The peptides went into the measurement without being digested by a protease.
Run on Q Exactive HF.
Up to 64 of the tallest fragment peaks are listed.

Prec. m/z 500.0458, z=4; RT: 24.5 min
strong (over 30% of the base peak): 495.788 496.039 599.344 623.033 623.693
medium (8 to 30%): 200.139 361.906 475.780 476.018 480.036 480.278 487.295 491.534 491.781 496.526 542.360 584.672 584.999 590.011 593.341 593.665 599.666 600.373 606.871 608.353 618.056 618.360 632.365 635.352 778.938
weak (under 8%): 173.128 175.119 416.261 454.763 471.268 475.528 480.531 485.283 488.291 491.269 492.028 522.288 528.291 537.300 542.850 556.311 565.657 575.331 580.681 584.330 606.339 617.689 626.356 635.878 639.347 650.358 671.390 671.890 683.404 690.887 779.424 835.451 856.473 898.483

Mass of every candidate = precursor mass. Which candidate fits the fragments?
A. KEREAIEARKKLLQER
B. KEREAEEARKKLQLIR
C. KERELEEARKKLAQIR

The answer is C. Series b and y, matched ions: 6 for A, 4 for B and 12 for C.

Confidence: confident, 99%
Fragment matches:
| m/z | ion |
|---|---|
| 175.119 | y1 |
| 361.906 | y9^3 |
| 416.261 | y3 |
| 485.283 | int EARK |
| 487.295 | y4 |
| 495.788 | prec-NH3^4 |
| 496.039 | prec-NH3^4 M+1 |
| 542.360 | y9^2 |
| 580.681 | y14^3 |
| 600.373 | y5 |
| 606.871 | y10^2 |
| 608.353 | b15^3 |
| 623.693 | y15^3 |
| 635.352 | b10^2 |
| 639.347 | b5-NH3 |
| 671.390 | y11^2 |
| 671.890 | y11^2 M+1 |
| 690.887 | b11-NH3^2 |